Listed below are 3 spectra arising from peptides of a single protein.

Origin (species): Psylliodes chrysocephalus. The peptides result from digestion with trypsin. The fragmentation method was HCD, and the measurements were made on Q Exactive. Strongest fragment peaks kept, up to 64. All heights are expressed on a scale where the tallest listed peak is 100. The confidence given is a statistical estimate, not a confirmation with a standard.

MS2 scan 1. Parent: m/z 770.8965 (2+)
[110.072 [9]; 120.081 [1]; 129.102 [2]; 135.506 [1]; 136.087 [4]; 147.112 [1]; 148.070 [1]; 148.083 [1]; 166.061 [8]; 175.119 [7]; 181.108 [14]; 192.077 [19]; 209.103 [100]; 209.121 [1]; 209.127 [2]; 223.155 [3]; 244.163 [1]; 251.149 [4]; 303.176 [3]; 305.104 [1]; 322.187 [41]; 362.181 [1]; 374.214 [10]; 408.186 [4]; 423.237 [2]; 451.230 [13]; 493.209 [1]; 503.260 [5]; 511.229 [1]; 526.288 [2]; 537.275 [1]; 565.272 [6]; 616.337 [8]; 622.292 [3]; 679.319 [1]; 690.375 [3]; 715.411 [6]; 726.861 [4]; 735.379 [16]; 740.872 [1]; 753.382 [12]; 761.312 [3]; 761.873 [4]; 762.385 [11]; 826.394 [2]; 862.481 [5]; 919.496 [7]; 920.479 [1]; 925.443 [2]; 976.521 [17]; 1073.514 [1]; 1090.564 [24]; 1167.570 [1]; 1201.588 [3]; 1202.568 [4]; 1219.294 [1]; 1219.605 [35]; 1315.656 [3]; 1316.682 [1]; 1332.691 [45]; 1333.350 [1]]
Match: AHLENGGFVLEAGAR
How sure: very strong
Labelled peaks:
- 110.072: Imm-H
- 120.081: Imm-F
- 175.119: y1
- 181.108: a2
- 209.103: b2
- 223.155: int. HL-28
- 251.149: int. HL
- 303.176: y3
- 322.187: b3
- 374.214: y4
- 423.237: y8-17^2+
- 451.230: b4
- 503.260: y5
- 537.275: y11-17^2+
- 565.272: b5
- 616.337: y6
- 622.292: b6
- 679.319: b7
- 715.411: y7
- 726.861: y14-17^2+
- 735.379: y14^2+
- 762.385: p-17^2+
- 826.394: b8
- 862.481: y8
- 919.496: y9
- 925.443: b9
- 976.521: y10
- 1090.564: y11
- 1167.570: b11
- 1201.588: y12-18
- 1202.568: y12-17
- 1219.605: y12
- 1315.656: y13-17
- 1332.691: y13

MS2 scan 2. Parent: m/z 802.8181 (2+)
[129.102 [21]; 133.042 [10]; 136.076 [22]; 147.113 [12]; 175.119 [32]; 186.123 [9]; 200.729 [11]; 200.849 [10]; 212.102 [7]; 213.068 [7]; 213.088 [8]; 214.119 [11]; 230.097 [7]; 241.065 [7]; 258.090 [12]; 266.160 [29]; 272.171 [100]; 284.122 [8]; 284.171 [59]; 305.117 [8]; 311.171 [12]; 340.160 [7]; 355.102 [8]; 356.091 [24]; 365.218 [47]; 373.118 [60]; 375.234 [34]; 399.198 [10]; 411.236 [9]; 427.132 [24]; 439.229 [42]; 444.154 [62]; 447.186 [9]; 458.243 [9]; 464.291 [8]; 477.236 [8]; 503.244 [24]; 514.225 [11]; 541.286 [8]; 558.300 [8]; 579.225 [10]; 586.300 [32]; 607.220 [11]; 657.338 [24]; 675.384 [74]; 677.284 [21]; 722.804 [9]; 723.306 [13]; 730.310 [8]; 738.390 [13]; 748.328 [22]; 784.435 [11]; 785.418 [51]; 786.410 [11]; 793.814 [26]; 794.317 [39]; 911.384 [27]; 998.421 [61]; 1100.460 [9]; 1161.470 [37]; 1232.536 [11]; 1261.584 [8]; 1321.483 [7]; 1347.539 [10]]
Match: C(+57.02)PDAYSYAYDDHK
How sure: very strong
Labelled peaks:
- 129.102: y1-18
- 133.042: a1
- 136.076: Imm-Y
- 147.113: y1
- 213.088: int. PD
- 230.097: a2
- 258.090: b2
- 266.160: y2-18
- 284.122: int. PDA
- 284.171: y2
- 355.102: b3-18
- 373.118: b3
- 399.198: y3
- 444.154: b4
- 447.186: y7-18^2+
- 514.225: y4
- 579.225: a5
- 607.220: b5
- 677.284: y5
- 722.804: y12^2+
- 723.306: y12^2+ iso1
- 730.310: y6-18
- 748.328: y6
- 793.814: p-18^2+
- 794.317: p-17^2+
- 911.384: y7
- 998.421: y8
- 1161.470: y9
- 1232.536: y10
- 1321.483: b11
- 1347.539: y11

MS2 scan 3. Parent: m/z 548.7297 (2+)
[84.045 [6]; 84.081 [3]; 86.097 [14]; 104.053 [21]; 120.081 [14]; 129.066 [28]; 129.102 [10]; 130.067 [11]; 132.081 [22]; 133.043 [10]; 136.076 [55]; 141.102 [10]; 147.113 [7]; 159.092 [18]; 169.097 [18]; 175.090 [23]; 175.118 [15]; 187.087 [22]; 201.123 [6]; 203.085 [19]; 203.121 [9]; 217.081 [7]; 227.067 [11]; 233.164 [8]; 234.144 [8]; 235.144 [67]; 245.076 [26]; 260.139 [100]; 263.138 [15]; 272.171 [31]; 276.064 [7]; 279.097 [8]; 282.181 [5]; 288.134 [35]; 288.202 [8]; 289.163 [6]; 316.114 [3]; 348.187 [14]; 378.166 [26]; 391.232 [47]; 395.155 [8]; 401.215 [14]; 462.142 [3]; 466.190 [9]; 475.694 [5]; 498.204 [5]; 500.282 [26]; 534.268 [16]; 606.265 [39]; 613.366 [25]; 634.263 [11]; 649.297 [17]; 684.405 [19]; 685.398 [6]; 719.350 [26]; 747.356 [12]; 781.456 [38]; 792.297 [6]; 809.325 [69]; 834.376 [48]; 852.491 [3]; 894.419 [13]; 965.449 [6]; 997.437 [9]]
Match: TWC(+57.02)DWNSK
How sure: very strong
Labelled peaks:
- 84.081: Imm-K-17
- 129.102: y1-18
- 133.043: Imm-C(cam)
- 147.113: y1
- 159.092: Imm-W
- 234.144: y2
- 260.139: a2
- 288.134: b2
- 348.187: y3
- 462.142: int. WC(+57.02)D
- 498.204: y7^2+
- 534.268: y4
- 649.297: y5
- 792.297: y6-17
- 809.325: y6

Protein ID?
Pathogenesis-related protein 5-like (PSYICH_LOCUS6221, A0A9P0CP84).

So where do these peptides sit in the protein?
AHLENGGFVLEAGAR (45-59), TWCDWNSK (76-83), CPDAYSYAYDDHK (218-230).

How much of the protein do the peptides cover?
Of 246 residues, they cover 36 (15%).